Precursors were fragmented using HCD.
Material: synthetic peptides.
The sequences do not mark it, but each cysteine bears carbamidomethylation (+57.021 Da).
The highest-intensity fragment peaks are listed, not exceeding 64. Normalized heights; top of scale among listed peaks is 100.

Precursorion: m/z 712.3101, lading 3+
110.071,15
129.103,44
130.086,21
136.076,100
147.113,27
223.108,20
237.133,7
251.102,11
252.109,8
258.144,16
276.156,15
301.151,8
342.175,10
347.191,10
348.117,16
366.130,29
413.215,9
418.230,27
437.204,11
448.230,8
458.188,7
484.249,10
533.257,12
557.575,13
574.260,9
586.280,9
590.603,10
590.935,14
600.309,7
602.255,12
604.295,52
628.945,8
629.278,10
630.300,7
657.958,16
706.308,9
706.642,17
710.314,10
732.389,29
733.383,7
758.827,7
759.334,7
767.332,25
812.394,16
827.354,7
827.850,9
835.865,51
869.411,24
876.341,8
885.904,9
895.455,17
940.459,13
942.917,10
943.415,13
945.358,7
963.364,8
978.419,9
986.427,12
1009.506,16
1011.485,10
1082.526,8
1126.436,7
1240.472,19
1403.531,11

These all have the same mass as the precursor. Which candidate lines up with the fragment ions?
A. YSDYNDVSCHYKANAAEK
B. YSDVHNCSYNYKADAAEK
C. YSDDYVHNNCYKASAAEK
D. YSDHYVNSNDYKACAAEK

YSDVHNCSYNYKADAAEK, listed as B. A count of matched b and y ions gives 8 for A, 24 for B, 8 for C and 9 for D.

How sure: near certain
Peak annotations: 110.071: imm H, 129.103: y(1)-H2O, 130.086: y(1)-NH3, 136.076: imm Y, 147.113: y(1), 223.108: a(2), 237.133: internal VH, 251.102: b(2), 252.109: internal HN, 258.144: y(2)-H2O, 276.156: y(2), 347.191: y(3), 348.117: b(3)-H2O, 366.130: b(3), 418.230: y(4), 448.230: y(8)^2, 533.257: y(5), 574.260: a(5), 586.280: y(6)-H2O, 590.603: y(15)^3, 590.935: y(15)^3 iso1, 602.255: b(5), 604.295: y(6), 628.945: y(16)^3, 629.278: y(16)^3 iso1, 630.300: y(11)^2, 657.958: y(17)^3, 706.308: p-H2O^3, 706.642: p-NH3^3, 710.314: y(12)^2, 732.389: y(7), 758.827: y(13)-NH3^2, 759.334: y(13)-NH3^2 iso1, 767.332: y(13)^2, 827.354: y(14)-NH3^2, 827.850: y(14)-NH3^2 iso1, 835.865: y(14)^2, 876.341: b(7), 895.455: y(8), 942.917: y(16)^2, 943.415: y(16)^2 iso1, 945.358: b(8)-H2O, 963.364: b(8), 986.427: y(17)^2, 1009.506: y(9), 1126.436: b(9), 1240.472: b(10), 1403.531: b(11)